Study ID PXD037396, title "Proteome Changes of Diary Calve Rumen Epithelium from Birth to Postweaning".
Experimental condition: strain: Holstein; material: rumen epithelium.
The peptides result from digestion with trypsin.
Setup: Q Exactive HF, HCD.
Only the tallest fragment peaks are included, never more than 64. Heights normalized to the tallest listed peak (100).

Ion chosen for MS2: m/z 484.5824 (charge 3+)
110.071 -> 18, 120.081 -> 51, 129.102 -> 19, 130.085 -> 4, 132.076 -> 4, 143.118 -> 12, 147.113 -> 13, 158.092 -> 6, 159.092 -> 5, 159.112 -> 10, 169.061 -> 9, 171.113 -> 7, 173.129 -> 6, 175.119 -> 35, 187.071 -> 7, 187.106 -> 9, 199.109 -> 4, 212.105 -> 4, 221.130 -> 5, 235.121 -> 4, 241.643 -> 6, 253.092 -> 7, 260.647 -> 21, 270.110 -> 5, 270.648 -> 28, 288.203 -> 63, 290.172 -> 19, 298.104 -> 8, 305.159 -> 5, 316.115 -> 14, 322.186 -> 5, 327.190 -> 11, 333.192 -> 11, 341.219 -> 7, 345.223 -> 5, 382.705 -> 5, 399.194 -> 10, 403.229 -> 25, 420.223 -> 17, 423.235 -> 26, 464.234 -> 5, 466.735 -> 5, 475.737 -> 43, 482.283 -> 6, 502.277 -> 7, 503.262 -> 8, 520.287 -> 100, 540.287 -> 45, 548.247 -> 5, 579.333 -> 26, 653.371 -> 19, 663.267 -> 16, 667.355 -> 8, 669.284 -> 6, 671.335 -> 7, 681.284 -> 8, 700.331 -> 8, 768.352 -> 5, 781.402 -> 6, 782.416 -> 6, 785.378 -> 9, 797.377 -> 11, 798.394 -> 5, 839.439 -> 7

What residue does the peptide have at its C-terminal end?
That is arginine (R).

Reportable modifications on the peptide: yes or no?
Modifications to report: none.

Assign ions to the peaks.
imm(F) 120.08; y1-NH3 158.09; y1 175.12; y4²⁺ 260.65; y2-NH3 305.16; y2 322.19; y3 423.24; y4-H2O 502.28; y4-NH3 503.26; y4 520.29; y5 667.36; b6 671.34; b7-NH3 768.35; y6 781.40; b7 785.38

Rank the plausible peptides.
VKDVNDNFPTFR
Confidence in the match: confident, 99%

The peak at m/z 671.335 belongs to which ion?
It is b6 at m/z 671.335: the first 6 residues (VKDVND), charge 1+.

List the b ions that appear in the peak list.
b6 and b7.

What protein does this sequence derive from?
Desmoglein 3 (DSG3, E1BM91), residues 256 to 267.

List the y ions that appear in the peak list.
y1, y2, y3, y4, y5 and y6.